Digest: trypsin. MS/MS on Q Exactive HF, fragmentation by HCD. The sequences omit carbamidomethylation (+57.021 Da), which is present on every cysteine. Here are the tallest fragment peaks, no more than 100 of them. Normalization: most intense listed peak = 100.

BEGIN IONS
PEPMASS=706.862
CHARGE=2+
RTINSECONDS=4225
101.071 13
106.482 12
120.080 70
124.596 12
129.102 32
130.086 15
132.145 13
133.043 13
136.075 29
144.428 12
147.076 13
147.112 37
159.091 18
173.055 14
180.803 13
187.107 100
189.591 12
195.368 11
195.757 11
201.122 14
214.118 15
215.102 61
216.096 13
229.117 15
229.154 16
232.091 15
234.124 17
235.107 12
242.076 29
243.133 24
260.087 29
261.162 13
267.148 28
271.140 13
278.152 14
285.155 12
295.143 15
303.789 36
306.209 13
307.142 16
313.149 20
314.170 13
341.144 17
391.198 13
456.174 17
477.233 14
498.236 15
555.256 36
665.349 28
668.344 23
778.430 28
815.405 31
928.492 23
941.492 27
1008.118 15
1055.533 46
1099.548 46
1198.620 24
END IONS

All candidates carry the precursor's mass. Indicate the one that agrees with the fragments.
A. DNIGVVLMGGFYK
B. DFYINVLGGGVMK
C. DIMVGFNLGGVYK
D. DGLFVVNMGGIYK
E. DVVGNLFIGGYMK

Candidate E: DVVGNLFIGGYMK.

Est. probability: 0.99
Assigned peaks: a2 = 187.107, Imm-F = 120.080, b2 = 215.102, y10 = 1099.548, y1 = 147.112, y5 = 555.256, y1-H2O = 129.102, y7 = 815.405, Imm-Y = 136.075, y11 = 1198.620, y8 = 928.492, y6 = 668.344, y1-NH3 = 130.086, y4 = 498.236, y2 = 278.152, internal IGGY = 391.198, b3 = 314.170, internal VGN = 271.140, internal GNL = 285.155